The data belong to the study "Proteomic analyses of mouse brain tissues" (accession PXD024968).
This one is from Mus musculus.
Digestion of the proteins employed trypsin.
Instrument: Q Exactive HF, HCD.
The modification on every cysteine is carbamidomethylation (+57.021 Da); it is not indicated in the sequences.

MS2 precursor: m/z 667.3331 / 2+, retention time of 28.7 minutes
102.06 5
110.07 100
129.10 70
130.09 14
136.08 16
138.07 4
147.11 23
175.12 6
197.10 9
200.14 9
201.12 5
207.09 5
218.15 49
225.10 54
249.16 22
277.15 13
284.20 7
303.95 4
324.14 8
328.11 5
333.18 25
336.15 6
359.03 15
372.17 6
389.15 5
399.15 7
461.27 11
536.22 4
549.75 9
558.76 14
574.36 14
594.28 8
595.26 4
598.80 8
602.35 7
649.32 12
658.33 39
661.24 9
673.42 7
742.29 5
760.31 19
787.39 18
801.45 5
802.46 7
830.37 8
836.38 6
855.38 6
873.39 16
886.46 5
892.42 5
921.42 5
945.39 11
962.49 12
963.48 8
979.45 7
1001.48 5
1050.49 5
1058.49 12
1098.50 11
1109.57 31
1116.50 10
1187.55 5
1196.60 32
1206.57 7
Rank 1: HSFCEVLKDAK
Match probability: 99%
Also possible: none in contention
PTMs: only the fixed ones
Molecular formula: C58H92N16O18S
Backbone bonds with an ion: 10 of 10
Source protein: NADH-ubiquinone oxidoreductase 75 kDa subunit, mitochondrial (Ndufs1, Q91VD9)
Neutral mass: 1332.652 Da
Fragment ions:
m/z 102.06: imm(E)
m/z 110.07: imm(H)
m/z 129.10: y1-H2O
m/z 130.09: y1-NH3
m/z 147.11: y1
m/z 197.10: a2
m/z 200.14: y2-H2O
m/z 201.12: y2-NH3
m/z 207.09: b2-H2O
m/z 218.15: y2
m/z 225.10: b2
m/z 333.18: y3
m/z 372.17: b3
m/z 461.27: y4
m/z 536.22: internal FCEV
m/z 549.75: b9-H2O(2+)
m/z 558.76: b9(2+)
m/z 574.36: y5
m/z 594.28: b10(2+)
m/z 598.80: y10(2+)
m/z 658.33: parent-H2O(2+)
m/z 661.24: b5
m/z 673.42: y6
m/z 742.29: b6-H2O
m/z 760.31: b6
m/z 802.46: y7
m/z 855.38: b7-H2O
m/z 873.39: b7
m/z 962.49: y8
m/z 1001.48: b8
m/z 1098.50: b9-H2O
m/z 1109.57: y9
m/z 1116.50: b9
m/z 1187.55: b10
m/z 1196.60: y10